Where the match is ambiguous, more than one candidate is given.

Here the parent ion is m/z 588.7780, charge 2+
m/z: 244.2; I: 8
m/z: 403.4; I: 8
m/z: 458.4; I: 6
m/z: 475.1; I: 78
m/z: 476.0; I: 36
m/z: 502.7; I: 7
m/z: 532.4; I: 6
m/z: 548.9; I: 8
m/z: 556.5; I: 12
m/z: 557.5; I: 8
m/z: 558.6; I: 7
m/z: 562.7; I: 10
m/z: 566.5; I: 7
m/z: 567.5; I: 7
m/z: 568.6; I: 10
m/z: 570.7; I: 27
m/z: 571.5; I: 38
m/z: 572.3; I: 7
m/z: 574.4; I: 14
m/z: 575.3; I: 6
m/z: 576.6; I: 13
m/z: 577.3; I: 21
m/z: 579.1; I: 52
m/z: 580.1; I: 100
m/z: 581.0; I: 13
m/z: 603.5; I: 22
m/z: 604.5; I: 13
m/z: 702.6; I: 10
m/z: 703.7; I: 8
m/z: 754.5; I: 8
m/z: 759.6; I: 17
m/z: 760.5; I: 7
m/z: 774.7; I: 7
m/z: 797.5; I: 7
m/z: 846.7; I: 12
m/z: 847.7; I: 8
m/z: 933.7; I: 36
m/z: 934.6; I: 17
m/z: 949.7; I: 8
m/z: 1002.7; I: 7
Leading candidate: DQSSGVAEEVR
Match confidence: 0.99
Also possible: none in contention
Precursor mass error: -0.3 ppm | Matched intensity: 43% | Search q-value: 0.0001 | Protein: isoamylase (SELMODRAFT_106218, D8S1P2) | Residues: 156-166 | Neutral mass: 1175.541 Da | Order taken from the database: D1-Q2, E9-V10
Marked peaks:
| m/z | ion |
|---|---|
| 403.4 | y3 |
| 532.4 | y4 |
| 603.5 | y5 |
| 702.6 | y6 |
| 759.6 | y7 |
| 846.7 | y8 |
| 933.7 | y9 |
| 244.2 | b2 |
| 574.4 | b6 |
| 774.7 | b8 |
| 1002.7 | b10 |
| 556.5 | b6-H2O |
| 580.1 | prec-H2O^2+ |
| 575.3 | b6 13C |
| 760.5 | y7 13C |
| 847.7 | y8 13C |
| 934.6 | y9 13C |

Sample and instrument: In terms of species, the sample is from Selaginella moellendorffii. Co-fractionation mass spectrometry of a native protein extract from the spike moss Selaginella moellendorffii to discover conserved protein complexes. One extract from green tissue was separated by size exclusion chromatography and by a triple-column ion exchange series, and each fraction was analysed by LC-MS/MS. Peptides were generated by digestion with trypsin. Acquisition instrument: Orbitrap Fusion Lumos. Fragment m/z values are accurate only to about 0.5.